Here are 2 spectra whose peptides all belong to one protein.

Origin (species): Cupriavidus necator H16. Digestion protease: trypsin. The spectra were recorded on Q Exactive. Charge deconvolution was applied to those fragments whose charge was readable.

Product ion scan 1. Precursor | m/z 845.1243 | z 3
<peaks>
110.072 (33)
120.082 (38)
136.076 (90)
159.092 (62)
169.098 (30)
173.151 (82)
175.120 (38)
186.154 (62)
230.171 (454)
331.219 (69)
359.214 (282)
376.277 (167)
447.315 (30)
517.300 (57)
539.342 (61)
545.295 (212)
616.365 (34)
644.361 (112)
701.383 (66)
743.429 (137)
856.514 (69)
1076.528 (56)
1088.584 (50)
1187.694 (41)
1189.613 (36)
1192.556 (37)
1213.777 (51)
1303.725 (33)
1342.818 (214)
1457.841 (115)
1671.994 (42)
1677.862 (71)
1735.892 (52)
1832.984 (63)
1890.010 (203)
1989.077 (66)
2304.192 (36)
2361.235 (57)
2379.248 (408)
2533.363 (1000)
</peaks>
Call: (+229.16)-EWVGPYDDEK(+229.16)LGFYK(+229.16)
Conf.: 0.99
Identified fragments:
120.082 immonium F
136.076 immonium Y
159.092 immonium W
230.171 whole tag
331.219 a1
359.214 b1
376.277 y1
517.300 a2
539.342 y2
545.295 b2
616.365 a3
644.361 b3
701.383 b4
743.429 y4
856.514 y5
1076.528 b7
1213.777 y6
1342.818 y7
1457.841 y8
1677.862 b10
1832.984 y11
1890.010 y12
1989.077 y13
2533.363 p

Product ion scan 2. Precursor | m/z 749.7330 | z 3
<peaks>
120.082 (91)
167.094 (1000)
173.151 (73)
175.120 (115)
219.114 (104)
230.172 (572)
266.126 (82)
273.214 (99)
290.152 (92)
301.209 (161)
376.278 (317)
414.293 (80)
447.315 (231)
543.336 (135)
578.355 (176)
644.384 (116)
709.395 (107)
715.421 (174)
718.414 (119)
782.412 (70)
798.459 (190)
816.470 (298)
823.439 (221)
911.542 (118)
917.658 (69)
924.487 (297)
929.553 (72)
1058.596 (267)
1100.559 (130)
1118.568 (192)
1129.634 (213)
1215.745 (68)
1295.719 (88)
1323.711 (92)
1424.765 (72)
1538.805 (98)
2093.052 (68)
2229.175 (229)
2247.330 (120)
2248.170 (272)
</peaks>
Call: (+229.16)-ALETATIEAH(+57.02)TNMMAK(+229.16)
Conf.: 0.90
Identified fragments:
230.172 whole tag
266.126 AH(+57.02) internal
273.214 a1
301.209 b1
376.278 y1
414.293 b2
447.315 y2
543.336 b3
578.355 y3
644.384 b4
709.395 y4
715.421 b5
798.459 b6-H2O
816.470 b6
823.439 y5
911.542 b7-H2O
924.487 y6
929.553 b7
1058.596 b8
1100.559 y7-H2O
1118.568 y7
1129.634 b9
1295.719 a10
1323.711 b10
1424.765 b11
1538.805 b12

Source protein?
ABC transporter substrate-binding protein (H16_A3688, Q0K5H6).

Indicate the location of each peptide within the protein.
EWVGPYDDEKLGFYK (231-245), ALETATIEAHTNMMAK (281-296).

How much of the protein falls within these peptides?
Sequence coverage: 31/378 residues, 8%.